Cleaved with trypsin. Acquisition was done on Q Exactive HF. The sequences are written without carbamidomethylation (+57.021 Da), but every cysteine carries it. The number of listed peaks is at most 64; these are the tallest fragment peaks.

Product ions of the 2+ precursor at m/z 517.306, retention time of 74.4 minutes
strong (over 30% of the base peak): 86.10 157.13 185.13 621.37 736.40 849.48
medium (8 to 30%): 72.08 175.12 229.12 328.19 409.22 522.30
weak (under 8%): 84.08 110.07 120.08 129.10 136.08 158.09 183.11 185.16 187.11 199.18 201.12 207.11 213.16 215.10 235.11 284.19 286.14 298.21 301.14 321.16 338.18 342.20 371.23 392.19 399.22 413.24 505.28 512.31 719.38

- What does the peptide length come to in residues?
  9 amino acid residues.

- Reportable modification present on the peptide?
  Negative.

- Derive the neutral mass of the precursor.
  1032.597 Da. Working: subtract the proton mass 1.00728 from the m/z, then multiply by 2.

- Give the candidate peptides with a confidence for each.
  AIIDVLAYR (near certain, 99%)

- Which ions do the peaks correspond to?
  immonium V (72.08), immonium L/I (86.10), immonium Y (136.08), a2 (157.13), y1-NH3 (158.09), y1 (175.12), b2 (185.13), VL-CO internal (185.16), DV-CO internal (187.11), ID-CO internal (201.12), AY-CO internal (207.11), VL internal (213.16), DV internal (215.10), ID internal (229.12), AY internal (235.11), VLA internal (284.19), b3 (298.21), y2-NH3 (321.16), IDV internal (328.19), y2 (338.18), IID internal (342.20), y3-NH3 (392.19), DVLA internal (399.22), y3 (409.22), b4 (413.24), y4-NH3 (505.28), b5 (512.31), y4 (522.30), y5 (621.37), y6-NH3 (719.38), y6 (736.40), y7 (849.48)

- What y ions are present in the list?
  y1, y2, y3, y4, y5, y6 and y7.

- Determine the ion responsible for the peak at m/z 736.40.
  m/z: 736.40 | Ion: y6 | Description: the last 6 residues (DVLAYR), charge 1+

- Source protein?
  Annexin (DPMN_025094, A0A9D4LQG7), residues 280 to 288.

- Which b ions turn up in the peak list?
  b2, b3, b4 and b5.